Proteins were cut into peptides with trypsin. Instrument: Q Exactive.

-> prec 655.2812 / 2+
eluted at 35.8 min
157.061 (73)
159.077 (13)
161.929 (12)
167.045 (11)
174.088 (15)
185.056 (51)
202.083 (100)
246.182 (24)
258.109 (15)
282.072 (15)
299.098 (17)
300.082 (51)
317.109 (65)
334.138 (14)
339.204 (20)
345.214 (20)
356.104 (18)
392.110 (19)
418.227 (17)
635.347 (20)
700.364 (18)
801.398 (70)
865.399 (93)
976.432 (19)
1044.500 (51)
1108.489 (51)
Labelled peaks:
246.18: y2
635.35: y5
1108.49: y9
202.08: b2
317.11: b3
976.43: y8-NH3
185.06: b2-NH3
299.10: b3-H2O
300.08: b3-NH3
174.09: a2
392.11: int(DEM(ox))
Sequence: SNDENDEM(ox)LVK
Probability: 0.75
Other contenders: -